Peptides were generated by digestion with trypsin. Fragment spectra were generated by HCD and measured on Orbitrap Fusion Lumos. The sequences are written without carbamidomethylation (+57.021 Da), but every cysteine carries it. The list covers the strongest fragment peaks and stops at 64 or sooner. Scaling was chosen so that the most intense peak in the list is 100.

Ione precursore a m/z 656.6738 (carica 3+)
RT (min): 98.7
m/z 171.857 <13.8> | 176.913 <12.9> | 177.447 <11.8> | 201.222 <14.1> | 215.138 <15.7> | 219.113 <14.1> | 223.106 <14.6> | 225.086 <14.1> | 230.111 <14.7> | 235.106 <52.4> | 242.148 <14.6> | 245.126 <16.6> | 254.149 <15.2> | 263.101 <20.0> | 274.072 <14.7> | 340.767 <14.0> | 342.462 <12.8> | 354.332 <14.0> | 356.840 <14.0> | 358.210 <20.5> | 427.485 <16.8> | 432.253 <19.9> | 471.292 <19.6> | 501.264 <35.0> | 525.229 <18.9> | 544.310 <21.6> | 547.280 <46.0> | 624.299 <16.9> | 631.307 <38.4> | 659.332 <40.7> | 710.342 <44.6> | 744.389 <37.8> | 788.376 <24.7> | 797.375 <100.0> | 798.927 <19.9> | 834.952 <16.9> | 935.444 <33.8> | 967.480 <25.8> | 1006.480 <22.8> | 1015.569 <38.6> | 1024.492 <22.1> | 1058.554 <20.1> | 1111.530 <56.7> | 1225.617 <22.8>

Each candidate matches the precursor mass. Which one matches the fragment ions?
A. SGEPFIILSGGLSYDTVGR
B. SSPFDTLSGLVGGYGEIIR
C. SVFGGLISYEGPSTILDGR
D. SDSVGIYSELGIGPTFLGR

(A)
b and y ions with a match: 10 for A, 0 for B, 0 for C and 0 for D.

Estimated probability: 0.99
Assigned peaks: 432.253 [y4] | 547.280 [y5] | 710.342 [y6] | 797.375 [y7] | 967.480 [y9] | 1024.492 [y10] | 1111.530 [y11] | 631.307 [b6] | 744.389 [b7] | 1058.554 [b11] | 1006.480 [y10-H2O] | 358.210 [int PFI] | 471.292 [int PFII]